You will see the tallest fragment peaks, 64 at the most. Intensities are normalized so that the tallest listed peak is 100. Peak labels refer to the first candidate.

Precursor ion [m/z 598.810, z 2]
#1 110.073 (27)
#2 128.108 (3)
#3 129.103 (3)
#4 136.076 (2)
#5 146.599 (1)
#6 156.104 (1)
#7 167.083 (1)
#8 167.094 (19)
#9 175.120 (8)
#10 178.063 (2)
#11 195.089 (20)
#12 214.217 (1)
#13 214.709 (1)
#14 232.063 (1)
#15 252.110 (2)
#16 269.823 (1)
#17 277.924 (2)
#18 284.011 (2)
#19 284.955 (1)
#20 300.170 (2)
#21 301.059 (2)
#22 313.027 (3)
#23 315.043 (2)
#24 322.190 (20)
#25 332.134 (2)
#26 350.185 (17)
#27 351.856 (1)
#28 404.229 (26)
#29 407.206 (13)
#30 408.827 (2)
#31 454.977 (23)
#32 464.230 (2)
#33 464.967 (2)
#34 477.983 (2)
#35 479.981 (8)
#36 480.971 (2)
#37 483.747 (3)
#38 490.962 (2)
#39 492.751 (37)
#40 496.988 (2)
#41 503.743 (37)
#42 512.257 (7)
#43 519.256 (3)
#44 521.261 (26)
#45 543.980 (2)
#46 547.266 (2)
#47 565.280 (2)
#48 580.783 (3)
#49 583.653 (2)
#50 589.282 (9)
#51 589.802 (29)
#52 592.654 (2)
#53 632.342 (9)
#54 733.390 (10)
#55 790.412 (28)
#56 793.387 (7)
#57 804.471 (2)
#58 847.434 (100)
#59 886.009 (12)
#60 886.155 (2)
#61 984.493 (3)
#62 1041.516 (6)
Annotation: 110.07 (imm(H)), 128.11 (a1), 156.10 (b1), 167.09 (int. GH-CO), 175.12 (y1), 195.09 (int. GH), 252.11 (int. GHG), 300.17 (y3-NH3), 322.19 (a3), 350.19 (b3), 404.23 (y4), 407.21 (b4), 464.23 (b5), 483.75 (y10-H2O²⁺), 492.75 (y10²⁺), 512.26 (y11-H2O²⁺), 519.26 (y5), 521.26 (y11²⁺), 547.27 (b6-H2O), 565.28 (b6), 589.80 (prec-H2O²⁺), 632.34 (y6), 733.39 (y7), 790.41 (y8), 793.39 (b8), 847.43 (y9), 984.49 (y10), 1041.52 (y11)
Rank 1: [+42.0106]-IGHGGTLDSAAR
Chance of being right: 99%
Formula: C49H81N17O18 | Source protein: Pseudouridylate synthase TRUB1 (TRUB1, Q8WWH5) | Organism: Homo sapiens | Neutral mass: 1195.605 Da | Residues the ladder does not order: S9-A11

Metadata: Organism(s): Homo sapiens. The proteins were cleaved with trypsin. Frag. method: HCD.